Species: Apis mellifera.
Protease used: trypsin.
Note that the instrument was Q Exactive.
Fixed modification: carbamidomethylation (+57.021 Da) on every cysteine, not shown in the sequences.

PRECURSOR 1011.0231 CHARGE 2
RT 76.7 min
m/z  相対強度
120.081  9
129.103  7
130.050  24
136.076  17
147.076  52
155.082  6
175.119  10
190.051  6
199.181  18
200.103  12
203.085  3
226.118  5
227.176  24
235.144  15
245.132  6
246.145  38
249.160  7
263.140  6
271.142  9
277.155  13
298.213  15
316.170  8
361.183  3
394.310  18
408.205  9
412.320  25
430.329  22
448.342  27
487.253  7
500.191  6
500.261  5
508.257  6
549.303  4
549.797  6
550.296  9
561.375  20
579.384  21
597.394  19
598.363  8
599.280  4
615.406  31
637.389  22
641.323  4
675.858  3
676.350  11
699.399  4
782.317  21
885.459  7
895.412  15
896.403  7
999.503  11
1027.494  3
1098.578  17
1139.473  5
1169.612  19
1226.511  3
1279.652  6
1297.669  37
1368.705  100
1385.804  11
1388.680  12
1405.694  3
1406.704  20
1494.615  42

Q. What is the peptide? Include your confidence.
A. LIDKQTADNVAQAMLYVQ [99%]

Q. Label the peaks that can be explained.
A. 130.050 -> y1-NH3+, 136.076 -> immonium Y, 147.076 -> y1+, 199.181 -> a2+, 200.103 -> int AQ, 203.085 -> int AM, 227.176 -> b2+, 235.144 -> int YV-CO, 245.132 -> int ML, 246.145 -> y2+, 249.160 -> int LY-CO, 263.140 -> int YV, 271.142 -> int AQA, 277.155 -> int LY, 316.170 -> int AML, 500.261 -> b9++, 549.797 -> b10++, 598.363 -> b5+, 675.858 -> b13-H2O++, 676.350 -> b13-NH3++, 699.399 -> b6+, 885.459 -> b8+, 999.503 -> b9+, 1098.578 -> b10+, 1169.612 -> b11+, 1279.652 -> b12-H2O+, 1297.669 -> b12+, 1368.705 -> b13+, 1405.694 -> y13-H2O+